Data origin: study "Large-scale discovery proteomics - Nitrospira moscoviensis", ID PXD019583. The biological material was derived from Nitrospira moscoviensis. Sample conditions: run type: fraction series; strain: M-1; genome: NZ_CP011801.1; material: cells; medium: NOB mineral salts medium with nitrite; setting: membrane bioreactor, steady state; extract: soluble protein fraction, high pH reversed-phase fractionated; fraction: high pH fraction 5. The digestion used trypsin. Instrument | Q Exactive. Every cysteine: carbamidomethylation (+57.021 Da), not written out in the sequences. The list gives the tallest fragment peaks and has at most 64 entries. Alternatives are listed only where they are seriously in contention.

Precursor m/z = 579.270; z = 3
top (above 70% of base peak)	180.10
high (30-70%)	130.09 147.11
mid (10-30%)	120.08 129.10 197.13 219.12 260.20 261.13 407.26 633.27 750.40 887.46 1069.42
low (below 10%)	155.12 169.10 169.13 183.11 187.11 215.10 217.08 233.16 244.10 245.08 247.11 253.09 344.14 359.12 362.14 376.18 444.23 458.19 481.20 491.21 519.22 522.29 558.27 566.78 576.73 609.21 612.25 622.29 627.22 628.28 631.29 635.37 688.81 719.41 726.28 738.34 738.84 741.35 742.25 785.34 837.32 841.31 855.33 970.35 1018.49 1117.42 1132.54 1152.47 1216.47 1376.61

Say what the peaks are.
[(147.11, "y1"), (260.20, "y2"), (407.26, "y3"), (522.29, "y4"), (635.37, "y5"), (750.40, "y6"), (887.46, "y7"), (444.23, "y7++"), (1018.49, "y8"), (1132.54, "y9"), (566.78, "y9++"), (631.29, "y10++"), (1376.61, "y11"), (688.81, "y11++"), (738.34, "y12++"), (261.13, "b2"), (129.10, "y1-H2O"), (130.09, "y1-NH3"), (622.29, "y10-H2O++"), (197.13, "b2-CH4SO"), (785.34, "b7-CH4SO"), (344.14, "internal VDE"), (359.12, "internal DEN"), (362.14, "internal M[+15.9949]VD"), (376.18, "internal IDF"), (458.19, "internal VDEN"), (481.20, "internal HDID"), (491.21, "internal DIDF"), (120.08, "Imm-F"), (738.84, "y12++ 13C")]

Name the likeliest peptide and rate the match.
- IM[+15.9949]VDENMHDIDFLK - 99%